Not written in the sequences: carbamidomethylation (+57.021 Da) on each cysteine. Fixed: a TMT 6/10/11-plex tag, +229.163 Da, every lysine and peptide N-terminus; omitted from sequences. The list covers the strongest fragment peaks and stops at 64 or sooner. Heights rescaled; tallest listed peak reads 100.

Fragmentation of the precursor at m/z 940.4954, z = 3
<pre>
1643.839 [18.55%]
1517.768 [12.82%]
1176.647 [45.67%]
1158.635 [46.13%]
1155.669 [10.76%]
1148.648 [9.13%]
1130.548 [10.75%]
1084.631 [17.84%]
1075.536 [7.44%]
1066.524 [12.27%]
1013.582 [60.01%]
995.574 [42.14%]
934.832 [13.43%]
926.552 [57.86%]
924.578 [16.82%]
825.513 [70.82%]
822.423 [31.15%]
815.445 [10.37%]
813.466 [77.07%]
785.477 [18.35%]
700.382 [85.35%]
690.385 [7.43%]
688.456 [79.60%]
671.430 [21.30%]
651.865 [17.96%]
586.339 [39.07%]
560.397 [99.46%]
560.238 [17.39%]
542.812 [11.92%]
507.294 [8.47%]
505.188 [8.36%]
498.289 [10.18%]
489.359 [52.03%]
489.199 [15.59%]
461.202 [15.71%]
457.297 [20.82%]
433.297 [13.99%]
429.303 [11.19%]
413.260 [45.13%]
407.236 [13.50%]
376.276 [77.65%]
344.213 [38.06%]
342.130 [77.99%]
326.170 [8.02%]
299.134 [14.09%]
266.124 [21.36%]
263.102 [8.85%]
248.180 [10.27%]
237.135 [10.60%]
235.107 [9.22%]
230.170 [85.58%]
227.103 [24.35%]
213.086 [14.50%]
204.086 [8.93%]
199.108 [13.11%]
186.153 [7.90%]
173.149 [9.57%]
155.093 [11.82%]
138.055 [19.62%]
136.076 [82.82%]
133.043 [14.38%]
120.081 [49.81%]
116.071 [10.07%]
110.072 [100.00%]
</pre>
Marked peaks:
376.28,y1
489.36,y2
560.40,y3
688.46,y4
825.51,y5
413.26,y5++
924.58,y6
542.81,y7++
651.87,y9++
1643.84,y12
822.42,y12++
344.21,b1
457.30,b2
586.34,b3
700.38,b4
813.47,b5
926.55,b6
1013.58,b7
1176.65,b8
1517.77,b11
1066.52,b16++
1130.55,b17++
671.43,y4-NH3
995.57,b7-H2O
1158.64,b8-H2O
429.30,a2
785.48,a5
1148.65,a8
199.11,int PE-CO
227.10,int PE
235.11,int DF-CO
237.14,int VH
263.10,int DF
266.12,int HQ
342.13,int PED
489.20,int PEDF
560.24,int PEDFA
110.07,imm(H)
120.08,imm(F)
133.04,imm(C(cam))
136.08,imm(Y)
230.17,intact tag
Best candidate: NLENLLSYPEDFACVHQALK
Est. probability: 99%
Also possible: nothing close
Modified residues: only the fixed ones | Chemical formula: C121[13C]8H201N29[15N]2O37S | Monoisotopic mass: 2818.4729 Da | Matched intensity: 87% | Backbone bonds with an ion: 16 of 19 | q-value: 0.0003 | Species: Canis lupus

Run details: The sample under study is from Canis lupus familiaris. The study profiles cerebrospinal fluid proteins in dogs with intervertebral disc herniation and in healthy control dogs, to find disease-related proteins and pathways. Nine affected and six healthy dogs were labelled with TMT 10-plex across two multiplexed experiments, each including a pooled internal standard. Metabolomics was done separately. Recorded for this sample: material: cerebrospinal fluid; multiplexed groups: intervertebral disc herniation and healthy control, with pooled internal standard. Proteolytic enzyme: trypsin. The instrument in this experiment was Q Exactive Plus.